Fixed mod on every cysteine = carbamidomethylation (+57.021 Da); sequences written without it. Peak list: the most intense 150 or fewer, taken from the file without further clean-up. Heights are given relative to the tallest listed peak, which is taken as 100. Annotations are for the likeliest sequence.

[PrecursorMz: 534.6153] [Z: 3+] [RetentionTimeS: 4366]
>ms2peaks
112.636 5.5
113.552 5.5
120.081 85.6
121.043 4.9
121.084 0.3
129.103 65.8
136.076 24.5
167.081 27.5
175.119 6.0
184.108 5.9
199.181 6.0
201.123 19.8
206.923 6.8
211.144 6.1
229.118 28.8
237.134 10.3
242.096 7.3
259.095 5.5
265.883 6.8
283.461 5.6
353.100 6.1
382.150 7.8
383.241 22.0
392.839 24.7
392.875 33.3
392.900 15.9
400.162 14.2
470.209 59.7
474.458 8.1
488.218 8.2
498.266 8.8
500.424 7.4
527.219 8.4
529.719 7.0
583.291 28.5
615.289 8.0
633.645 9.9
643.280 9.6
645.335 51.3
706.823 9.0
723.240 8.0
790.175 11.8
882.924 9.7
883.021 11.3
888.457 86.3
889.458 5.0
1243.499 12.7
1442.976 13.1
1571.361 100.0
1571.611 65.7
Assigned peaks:
* 120.08 = F immonium
* 121.08 = F immonium iso1
* 129.10 = y1-H2O
* 242.10 = b2-H2O
* 383.24 = y3
* 400.16 = int. FDH
* 470.21 = b4-H2O
* 488.22 = b4
* 498.27 = y4
* 583.29 = b5-H2O
* 645.34 = y5
* 888.46 = y8
* 889.46 = y8 iso1
Candidate: QMLDIIGSVFDHVK, probability 0.90
Mods: none
Chemical formula: C72H116N18O21S
Monoisotopic mass: 1600.8283 Da
Precursor error: -2.6 ppm
Bonds covered: 5 of 13
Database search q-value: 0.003
From protein: glycogenin glucosyltransferase (A0A3Q0KC44)
Location: 45-58
Neutral mass: 1600.824 Da
Order taken from the database: Q1-D4, G7-V9, H12-K14

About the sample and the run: The origin of the sample is Schistosoma mansoni. Conditions of this sample: material: esophageal fragment; time: adult, 45 days after mouse infection. Digestion protease: trypsin.